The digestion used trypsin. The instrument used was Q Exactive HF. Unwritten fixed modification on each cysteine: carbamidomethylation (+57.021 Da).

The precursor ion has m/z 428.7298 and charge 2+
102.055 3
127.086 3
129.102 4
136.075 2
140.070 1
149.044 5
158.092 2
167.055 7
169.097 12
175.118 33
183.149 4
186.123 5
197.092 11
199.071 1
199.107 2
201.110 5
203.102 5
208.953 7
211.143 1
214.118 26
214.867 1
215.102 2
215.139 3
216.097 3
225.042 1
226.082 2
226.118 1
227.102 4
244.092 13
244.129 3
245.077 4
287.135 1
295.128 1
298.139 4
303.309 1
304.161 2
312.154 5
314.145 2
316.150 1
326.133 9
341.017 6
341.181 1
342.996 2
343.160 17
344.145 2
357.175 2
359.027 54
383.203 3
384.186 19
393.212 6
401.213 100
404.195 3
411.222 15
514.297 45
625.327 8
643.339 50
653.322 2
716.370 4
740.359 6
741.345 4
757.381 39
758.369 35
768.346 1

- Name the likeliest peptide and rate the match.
  1. VNEIPER - 99%

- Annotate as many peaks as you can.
  401.21 (y3), 643.34 (y5), 514.30 (y4), 757.38 (y6), 175.12 (y1), 214.12 (b2), 384.19 (y3-17), 343.16 (b3), 244.09 (int. NE), 197.09 (b2-17), 326.13 (b3-17), 625.33 (y5-18), 740.36 (y6-17), 186.12 (a2), 183.15 (int. IP-28), 227.10 (int. PE), 102.06 (immonium E), 383.20 (y3-18), 216.10 (int. NE-28), 226.08 (int. NE-18), 357.18 (int. NEI), 304.16 (y2), 158.09 (y1-17), 199.11 (int. PE-28), 211.14 (int. IP), 287.14 (y2-17)